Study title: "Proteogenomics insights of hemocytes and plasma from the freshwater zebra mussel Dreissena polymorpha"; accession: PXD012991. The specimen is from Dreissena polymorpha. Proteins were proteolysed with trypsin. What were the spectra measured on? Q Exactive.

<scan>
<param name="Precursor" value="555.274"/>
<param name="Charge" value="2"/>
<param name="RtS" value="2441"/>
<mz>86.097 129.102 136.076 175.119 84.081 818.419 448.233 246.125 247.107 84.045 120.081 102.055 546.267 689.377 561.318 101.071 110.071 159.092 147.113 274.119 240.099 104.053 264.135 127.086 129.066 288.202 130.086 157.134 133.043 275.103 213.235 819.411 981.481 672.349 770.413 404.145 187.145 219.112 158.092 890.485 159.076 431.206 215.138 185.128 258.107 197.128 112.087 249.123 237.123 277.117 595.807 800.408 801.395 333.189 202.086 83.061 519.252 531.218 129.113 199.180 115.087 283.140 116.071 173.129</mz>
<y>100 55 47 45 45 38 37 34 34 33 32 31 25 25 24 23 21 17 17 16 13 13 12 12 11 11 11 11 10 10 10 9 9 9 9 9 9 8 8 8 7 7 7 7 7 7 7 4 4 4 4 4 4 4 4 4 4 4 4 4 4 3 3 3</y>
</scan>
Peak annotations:
175.119  y1 +R
288.202  y2 +I
448.233  y3 +C[+57.0215]
561.318  y4 +I
689.377  y5 +Q
818.419  y6 +E
981.481  y7 +Y
158.092  y1-NH3
431.206  y3-NH3
672.349  y5-NH3
800.408  y6-H2O
801.395  y6-NH3
274.119  b2-H2O
275.103  b2-NH3
404.145  b3-NH3
531.218  b4-H2O
101.071  a1
264.135  a2
546.267  p-H2O²⁺
240.099  EQ-H2O internal
258.107  EQ internal
84.045  immonium E-H2O
86.097  immonium L/I
102.055  immonium E
112.087  immonium R-NH3
129.113  immonium R
133.043  immonium C(cam)
136.076  immonium Y
Best hit: QYEQIC[+57.0215]IR, probability 99%
Formula: C47H76N14O15S | Explained intensity: 56% | Bonds covered: 7 of 7 | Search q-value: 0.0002 | Source protein: ADP-ribosylation factor-like protein 6-interacting protein 1 (DPMN_037026, A0A9D4MCL1) | Stretches of unproven order: none